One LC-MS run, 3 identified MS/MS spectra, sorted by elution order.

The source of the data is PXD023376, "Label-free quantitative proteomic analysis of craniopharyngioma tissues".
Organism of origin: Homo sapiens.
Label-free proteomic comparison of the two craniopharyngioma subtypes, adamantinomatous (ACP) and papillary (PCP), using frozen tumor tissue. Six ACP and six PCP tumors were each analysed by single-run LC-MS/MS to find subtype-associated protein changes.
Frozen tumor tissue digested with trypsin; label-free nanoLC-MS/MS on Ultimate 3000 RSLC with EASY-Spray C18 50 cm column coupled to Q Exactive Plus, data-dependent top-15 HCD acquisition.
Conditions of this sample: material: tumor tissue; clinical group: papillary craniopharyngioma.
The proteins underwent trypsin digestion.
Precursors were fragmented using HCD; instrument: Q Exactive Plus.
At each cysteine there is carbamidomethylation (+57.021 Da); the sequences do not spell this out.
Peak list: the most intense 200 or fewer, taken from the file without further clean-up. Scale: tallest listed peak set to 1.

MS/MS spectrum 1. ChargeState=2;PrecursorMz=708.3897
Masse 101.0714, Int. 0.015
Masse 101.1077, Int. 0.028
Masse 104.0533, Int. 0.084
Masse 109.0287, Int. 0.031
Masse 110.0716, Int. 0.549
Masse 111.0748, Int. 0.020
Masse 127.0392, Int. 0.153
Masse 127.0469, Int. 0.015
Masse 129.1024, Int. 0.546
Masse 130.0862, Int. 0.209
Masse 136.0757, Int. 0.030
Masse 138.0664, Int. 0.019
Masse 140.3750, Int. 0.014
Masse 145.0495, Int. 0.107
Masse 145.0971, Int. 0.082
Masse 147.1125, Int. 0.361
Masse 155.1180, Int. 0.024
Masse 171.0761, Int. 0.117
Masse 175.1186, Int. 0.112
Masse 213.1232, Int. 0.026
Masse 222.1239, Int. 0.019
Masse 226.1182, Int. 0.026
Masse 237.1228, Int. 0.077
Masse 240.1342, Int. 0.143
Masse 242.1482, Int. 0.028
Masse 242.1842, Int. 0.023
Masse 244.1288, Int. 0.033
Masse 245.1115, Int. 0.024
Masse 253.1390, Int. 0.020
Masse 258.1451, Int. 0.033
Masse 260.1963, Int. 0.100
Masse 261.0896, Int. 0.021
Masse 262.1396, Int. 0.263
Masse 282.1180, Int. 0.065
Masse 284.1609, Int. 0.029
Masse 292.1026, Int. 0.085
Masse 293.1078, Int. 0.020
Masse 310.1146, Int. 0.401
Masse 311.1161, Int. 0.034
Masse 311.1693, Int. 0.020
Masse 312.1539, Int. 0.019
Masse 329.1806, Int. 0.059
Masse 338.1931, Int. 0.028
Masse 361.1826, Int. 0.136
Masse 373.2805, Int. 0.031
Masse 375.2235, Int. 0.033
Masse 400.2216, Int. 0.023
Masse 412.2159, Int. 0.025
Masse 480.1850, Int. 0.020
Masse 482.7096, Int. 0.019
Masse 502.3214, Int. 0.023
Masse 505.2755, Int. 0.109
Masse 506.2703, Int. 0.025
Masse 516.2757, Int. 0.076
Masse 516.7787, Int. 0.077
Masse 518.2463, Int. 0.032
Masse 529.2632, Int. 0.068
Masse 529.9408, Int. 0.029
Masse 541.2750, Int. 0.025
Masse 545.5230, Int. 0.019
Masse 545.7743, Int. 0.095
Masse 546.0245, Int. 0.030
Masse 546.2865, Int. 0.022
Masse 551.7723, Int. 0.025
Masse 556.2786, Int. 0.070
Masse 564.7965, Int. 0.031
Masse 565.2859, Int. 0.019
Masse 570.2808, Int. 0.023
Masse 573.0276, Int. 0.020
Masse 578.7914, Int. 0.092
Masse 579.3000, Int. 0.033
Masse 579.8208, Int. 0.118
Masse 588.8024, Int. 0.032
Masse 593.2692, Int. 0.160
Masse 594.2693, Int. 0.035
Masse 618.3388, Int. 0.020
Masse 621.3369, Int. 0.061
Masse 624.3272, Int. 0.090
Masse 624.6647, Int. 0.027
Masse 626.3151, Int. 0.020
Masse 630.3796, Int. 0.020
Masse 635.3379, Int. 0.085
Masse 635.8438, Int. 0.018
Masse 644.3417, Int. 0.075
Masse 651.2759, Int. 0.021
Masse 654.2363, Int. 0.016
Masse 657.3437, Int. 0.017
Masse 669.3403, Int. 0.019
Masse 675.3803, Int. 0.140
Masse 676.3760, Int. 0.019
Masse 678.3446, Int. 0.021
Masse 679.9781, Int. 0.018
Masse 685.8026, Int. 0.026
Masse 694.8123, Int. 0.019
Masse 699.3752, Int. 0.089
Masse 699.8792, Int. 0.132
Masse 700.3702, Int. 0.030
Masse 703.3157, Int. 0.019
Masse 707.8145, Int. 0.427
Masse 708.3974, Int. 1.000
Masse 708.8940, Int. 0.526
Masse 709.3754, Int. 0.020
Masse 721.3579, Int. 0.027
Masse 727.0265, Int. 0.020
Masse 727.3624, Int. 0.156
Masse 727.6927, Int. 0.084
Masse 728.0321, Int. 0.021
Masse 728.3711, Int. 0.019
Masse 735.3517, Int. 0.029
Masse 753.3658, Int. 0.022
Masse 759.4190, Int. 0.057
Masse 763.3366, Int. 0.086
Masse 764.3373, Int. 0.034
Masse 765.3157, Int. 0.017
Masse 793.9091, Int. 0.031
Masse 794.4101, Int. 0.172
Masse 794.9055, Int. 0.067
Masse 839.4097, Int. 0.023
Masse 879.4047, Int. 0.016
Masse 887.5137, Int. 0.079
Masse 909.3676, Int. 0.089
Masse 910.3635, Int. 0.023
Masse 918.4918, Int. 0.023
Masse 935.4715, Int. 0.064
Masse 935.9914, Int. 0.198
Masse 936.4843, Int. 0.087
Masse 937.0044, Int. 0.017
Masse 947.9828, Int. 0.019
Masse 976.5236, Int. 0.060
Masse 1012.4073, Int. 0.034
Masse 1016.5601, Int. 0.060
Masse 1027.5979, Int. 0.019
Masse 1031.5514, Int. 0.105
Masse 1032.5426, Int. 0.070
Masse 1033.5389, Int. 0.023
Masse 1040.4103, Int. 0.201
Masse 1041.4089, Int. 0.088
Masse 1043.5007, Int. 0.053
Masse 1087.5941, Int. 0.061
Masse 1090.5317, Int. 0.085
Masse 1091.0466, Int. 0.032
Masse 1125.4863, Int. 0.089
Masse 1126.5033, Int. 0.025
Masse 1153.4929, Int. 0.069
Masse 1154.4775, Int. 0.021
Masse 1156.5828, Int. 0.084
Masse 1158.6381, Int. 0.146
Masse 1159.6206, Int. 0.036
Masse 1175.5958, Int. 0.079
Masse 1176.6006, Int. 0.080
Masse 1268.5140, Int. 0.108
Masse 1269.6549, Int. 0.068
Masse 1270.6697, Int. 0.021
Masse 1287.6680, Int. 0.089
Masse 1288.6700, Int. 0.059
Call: KEAAEKEQELLK - secure, 99%
PTMs: none; Calculated mass: 1414.7668 Da; Bonds covered: 11 of 11; Order not fixed by the main ion series: none
Assigned peaks: 147.1125 -> y1; 260.1963 -> y2; 373.2805 -> y3; 502.3214 -> y4; 630.3796 -> y5; 759.4190 -> y6; 887.5137 -> y7; 1016.5601 -> y8; 1087.5941 -> y9; 1158.6381 -> y10; 579.8208 -> y10^2+; 1287.6680 -> y11; 644.3417 -> y11^2+; 258.1451 -> b2; 329.1806 -> b3; 400.2216 -> b4; 529.2632 -> b5; 1043.5007 -> b9; 1156.5828 -> b10; 578.7914 -> b10^2+; 1269.6549 -> b11; 635.3379 -> b11^2+; 129.1024 -> y1-H2O; 130.0862 -> y1-NH3; 242.1842 -> y2-H2O; 240.1342 -> b2-H2O; 311.1693 -> b3-H2O; 312.1539 -> b3-NH3; 570.2808 -> b10-NH3^2+; 101.1077 -> a1; 699.3752 -> parent-H2O^2+; 699.8792 -> parent-NH3^2+; 101.0714 -> imm Q; 635.8438 -> b11^2+ isotope; 1288.6700 -> y11 isotope

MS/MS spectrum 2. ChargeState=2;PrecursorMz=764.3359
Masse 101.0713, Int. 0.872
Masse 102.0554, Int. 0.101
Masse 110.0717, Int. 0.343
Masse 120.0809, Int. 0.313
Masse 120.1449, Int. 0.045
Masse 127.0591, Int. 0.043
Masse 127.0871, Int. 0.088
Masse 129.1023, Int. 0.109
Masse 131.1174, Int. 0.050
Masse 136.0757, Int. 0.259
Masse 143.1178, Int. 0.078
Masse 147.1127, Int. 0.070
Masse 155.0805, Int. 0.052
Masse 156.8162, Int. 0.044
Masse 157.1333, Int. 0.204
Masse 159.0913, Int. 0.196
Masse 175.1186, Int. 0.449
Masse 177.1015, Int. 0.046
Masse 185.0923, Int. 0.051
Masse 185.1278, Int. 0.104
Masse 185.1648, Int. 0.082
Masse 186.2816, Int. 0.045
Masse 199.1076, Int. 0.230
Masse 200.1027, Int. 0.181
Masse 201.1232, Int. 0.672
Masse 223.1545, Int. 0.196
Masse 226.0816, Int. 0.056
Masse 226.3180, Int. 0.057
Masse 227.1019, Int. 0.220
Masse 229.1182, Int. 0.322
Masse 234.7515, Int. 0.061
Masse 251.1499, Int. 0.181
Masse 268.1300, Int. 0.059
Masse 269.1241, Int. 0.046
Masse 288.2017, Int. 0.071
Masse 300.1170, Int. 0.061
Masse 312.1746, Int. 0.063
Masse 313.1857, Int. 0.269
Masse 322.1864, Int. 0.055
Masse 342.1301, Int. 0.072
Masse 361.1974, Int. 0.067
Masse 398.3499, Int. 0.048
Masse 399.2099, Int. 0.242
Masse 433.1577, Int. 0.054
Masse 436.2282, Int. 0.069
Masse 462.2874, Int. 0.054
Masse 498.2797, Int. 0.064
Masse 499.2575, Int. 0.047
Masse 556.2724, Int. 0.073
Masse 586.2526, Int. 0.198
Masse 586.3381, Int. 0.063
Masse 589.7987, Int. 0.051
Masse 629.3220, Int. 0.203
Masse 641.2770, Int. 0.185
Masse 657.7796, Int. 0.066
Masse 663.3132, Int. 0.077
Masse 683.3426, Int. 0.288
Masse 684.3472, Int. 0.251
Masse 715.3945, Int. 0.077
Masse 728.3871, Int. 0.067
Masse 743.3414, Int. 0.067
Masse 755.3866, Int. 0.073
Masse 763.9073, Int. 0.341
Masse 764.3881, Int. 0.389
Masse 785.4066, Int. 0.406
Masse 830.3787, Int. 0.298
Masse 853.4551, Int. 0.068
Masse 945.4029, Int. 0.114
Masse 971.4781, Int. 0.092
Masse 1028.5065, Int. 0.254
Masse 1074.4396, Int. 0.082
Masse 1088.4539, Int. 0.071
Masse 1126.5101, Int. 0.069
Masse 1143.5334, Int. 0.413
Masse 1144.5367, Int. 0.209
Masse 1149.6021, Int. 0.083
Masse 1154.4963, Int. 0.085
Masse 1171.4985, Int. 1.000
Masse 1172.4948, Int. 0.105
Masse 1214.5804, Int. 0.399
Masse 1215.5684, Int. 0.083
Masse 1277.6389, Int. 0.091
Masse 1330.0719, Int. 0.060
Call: DLQPEDSGSYNFR - secure, 99%
PTMs: none; Calculated mass: 1526.6638 Da; Bonds covered: 9 of 12; Order not fixed by the main ion series: D1-L2, G8-Y10
Assigned peaks: 175.1186 -> y1; 322.1864 -> y2; 436.2282 -> y3; 743.3414 -> y6; 830.3787 -> y7; 945.4029 -> y8; 1074.4396 -> y9; 1171.4985 -> y10; 586.2526 -> y10^2+; 229.1182 -> b2; 641.2770 -> y11-H2O^2+; 201.1232 -> a2; 342.1301 -> internal-PED; 101.0713 -> imm Q; 102.0554 -> imm E; 120.0809 -> imm F; 136.0757 -> imm Y; 1172.4948 -> y10 isotope

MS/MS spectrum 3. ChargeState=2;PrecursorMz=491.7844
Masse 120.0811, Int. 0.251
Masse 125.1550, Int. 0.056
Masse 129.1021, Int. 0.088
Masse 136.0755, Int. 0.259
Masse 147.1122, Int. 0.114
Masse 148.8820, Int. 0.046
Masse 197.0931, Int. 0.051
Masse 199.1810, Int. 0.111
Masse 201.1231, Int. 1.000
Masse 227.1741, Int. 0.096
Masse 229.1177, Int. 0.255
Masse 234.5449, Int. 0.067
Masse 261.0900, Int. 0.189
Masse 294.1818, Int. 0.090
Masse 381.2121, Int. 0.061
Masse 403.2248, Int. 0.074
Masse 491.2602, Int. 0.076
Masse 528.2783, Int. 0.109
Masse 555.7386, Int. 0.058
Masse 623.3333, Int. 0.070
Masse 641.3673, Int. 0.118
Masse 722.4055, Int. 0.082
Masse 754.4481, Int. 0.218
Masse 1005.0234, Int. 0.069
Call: DIILFSFK - secure, 99%
PTMs: none; Calculated mass: 981.5535 Da; Bonds covered: 6 of 7; Order not fixed by the main ion series: D1-I2
Assigned peaks: 147.1122 -> y1; 294.1818 -> y2; 381.2121 -> y3; 528.2783 -> y4; 641.3673 -> y5; 754.4481 -> y6; 229.1177 -> b2; 129.1021 -> y1-H2O; 201.1231 -> a2; 199.1810 -> internal-II-CO; 227.1741 -> internal-II; 120.0811 -> imm F